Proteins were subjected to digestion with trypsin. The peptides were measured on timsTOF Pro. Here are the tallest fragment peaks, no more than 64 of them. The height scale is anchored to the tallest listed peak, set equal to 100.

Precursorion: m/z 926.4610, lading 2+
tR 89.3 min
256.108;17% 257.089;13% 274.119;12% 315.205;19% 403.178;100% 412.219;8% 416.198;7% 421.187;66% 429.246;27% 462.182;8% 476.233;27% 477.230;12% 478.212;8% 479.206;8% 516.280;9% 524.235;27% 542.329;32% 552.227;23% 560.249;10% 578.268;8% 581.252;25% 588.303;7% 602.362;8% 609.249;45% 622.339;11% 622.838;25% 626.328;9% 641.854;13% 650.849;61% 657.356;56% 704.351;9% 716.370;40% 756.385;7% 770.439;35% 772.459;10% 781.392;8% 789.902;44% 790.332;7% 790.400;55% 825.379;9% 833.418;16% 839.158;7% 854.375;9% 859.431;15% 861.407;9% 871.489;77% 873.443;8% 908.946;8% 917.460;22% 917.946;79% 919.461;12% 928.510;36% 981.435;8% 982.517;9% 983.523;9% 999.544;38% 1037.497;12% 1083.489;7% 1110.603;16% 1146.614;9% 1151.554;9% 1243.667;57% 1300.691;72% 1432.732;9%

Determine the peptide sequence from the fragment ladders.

Neutral precursor mass: 1850.907 Da, from m/z 926.4610 at charge 2+.

y series from the C-terminal end, starting value H2O + H+ (19.018):
y? 315.205: +296.187 = a stretch of undetermined residues
y? 429.246: +114.041 = N
y? 542.329: +113.083 = L/I
y? 657.356: +115.027 = D
y? 770.439: +113.083 = L/I
y? 871.489: +101.050 = T
y? 999.544: +128.055 = Q
y? 1146.614: +147.070 = F
y? 1243.667: +97.053 = P
y? 1300.691: +57.024 = G
Remainder from the last y ion to MH+: 551.22 = a stretch of undetermined residues

Series: b; read from: N-terminus; start: a proton (1.007):
b2 274.119: +273.112 = a gap that may be C(+57.02) + L/I, or S + W (this step gives no order)
b3 421.187: +147.068 = F
b4 552.227: +131.040 = M
b5 609.249: +57.022 = G
b? 981.435: +372.186 = a stretch of undetermined residues

These singly charged ions give only part of the sequence: [273.112]FMGPFQTLDLN[296.187]. I and L are not distinguished.

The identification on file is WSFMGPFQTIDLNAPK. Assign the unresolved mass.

WS weighs 273.111, for the gap of 273.112.
APK weighs 296.185, for the gap of 296.187.
Total: 1850.903 Da calculated, 1850.907 Da from the precursor.

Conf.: 99%
Fragment ions: b3-H2O 403.178; precursor-NH3²⁺ 917.946; y8 871.489; y12 1300.691; b3 421.187; y12²⁺ 650.849; y11 1243.667; y6 657.356; y14²⁺+i 790.400; b5 609.249; y14²⁺ 789.902; y13²⁺ 716.370; y9 999.544; y7 770.439; y5 542.329; a4 524.235; y4 429.246; a5 581.252; b4 552.227; precursor-H2O²⁺ 917.460; y3 315.205; b2-H2O 256.108; y15²⁺ 833.418; b2 274.119; y11²⁺ 622.339; y9-NH3+i 983.523; y9-NH3 982.517; y10 1146.614; y14-NH3²⁺ 781.392; y4-NH3 412.219; b8 981.435